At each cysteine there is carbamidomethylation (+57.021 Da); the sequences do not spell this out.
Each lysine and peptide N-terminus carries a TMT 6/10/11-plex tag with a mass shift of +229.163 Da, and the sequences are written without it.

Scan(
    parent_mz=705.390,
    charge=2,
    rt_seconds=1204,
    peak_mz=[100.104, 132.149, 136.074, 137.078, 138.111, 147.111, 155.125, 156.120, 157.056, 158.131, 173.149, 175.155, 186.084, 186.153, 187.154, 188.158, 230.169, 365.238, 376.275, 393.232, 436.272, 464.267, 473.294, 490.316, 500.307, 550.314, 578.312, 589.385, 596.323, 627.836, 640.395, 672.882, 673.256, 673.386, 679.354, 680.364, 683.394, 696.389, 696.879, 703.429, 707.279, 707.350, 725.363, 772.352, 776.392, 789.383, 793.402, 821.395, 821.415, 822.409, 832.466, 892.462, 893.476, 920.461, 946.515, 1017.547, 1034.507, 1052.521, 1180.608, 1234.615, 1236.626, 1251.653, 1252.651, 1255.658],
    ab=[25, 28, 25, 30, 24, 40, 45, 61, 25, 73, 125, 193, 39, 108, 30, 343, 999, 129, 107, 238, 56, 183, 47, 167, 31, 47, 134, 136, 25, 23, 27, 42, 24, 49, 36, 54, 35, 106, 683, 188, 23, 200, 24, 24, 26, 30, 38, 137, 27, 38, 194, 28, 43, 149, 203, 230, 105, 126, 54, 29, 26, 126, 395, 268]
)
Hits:
- YANENVNK 0.99
PTMs: only the fixed ones; Theoretical neutral mass: 1408.7716 Da; Matched intensity: 62%; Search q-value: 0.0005; From protein: GTP-binding protein YPTC1 (HaLaN_01048, A0A699YAQ7); Observed mass: 1408.765 Da; Residues the ladder does not order: none
Identified fragments:
Imm-Y: 136.074
tag ion: 230.169
a1: 365.238
y1: 376.275
b1: 393.232
a2: 436.272
b2: 464.267
y2-17: 473.294
y2: 490.316
a3: 550.314
b3: 578.312
y3: 589.385
a4: 679.354
precursor-18(2+): 696.389
precursor-17(2+): 696.879
y4: 703.429
b4: 707.350
a5: 793.402
b5: 821.395
y5: 832.466
a6: 892.462
b6: 920.461
y6: 946.515
y7: 1017.547
b7: 1034.507

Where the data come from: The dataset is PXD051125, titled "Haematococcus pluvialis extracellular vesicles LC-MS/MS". Experimental condition: organism: Haematococcus pluvialis; material: extracellular vesicles from culture medium; treatment: high light (350 µmol/m2/s) and sodium acetate (45 mM) stress; extract: exosome protein extraction kit, tryptic peptides; method: TMT labelling, HPLC fractionation, LC-MS/MS. The digestion used trypsin.